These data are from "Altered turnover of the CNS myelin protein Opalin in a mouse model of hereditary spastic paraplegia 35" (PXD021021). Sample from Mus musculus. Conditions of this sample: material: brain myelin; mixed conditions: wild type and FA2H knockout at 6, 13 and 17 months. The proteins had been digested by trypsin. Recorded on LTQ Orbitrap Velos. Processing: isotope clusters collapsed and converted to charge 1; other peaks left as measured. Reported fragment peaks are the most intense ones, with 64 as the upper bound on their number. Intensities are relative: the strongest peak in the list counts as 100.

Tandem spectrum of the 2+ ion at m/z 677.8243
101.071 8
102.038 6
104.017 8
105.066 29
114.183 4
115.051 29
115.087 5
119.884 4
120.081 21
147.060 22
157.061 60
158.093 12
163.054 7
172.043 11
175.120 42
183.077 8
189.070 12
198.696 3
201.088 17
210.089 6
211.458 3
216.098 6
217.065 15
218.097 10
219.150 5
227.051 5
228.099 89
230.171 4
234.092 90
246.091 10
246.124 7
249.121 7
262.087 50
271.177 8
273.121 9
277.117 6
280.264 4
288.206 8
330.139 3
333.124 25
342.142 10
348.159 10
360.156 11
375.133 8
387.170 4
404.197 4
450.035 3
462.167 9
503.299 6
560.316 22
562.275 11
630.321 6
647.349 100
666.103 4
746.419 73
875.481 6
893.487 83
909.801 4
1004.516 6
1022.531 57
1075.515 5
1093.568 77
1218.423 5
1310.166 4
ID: SC[+71.0371]AEFVSGSQLR
ID confidence: confident
Elemental formula: C56H91N17O20S; Calculated monoisotopic mass: 1353.6347 Da; Intensity explained: 66%; Cleavages seen: 9 of 11; Protein's organism: Mus musculus; Order not fixed by the main ion series: S1-C2, S9-Q10
Assigned peaks: {"101.071": "imm. Q", "120.081": "imm. F", "158.093": "y1-NH3", "175.120": "y1", "183.077": "AE-H2O internal", "201.088": "AE internal", "216.098": "SQ internal", "218.097": "C[+71.0371]A-CO internal", "234.092": "a2", "246.091": "C[+71.0371]A internal", "262.087": "b2", "271.177": "y2-NH3", "273.121": "GSQ internal", "288.206": "y2", "333.124": "b3", "348.159": "AEF internal", "360.156": "SGSQ internal", "375.133": "C[+71.0371]AE internal", "462.167": "b4", "503.299": "y4", "560.316": "y5", "630.321": "y6-NH3", "647.349": "y6", "746.419": "y7", "875.481": "y8-H2O", "893.487": "y8", "1004.516": "y9-H2O", "1022.531": "y9", "1093.568": "y10"}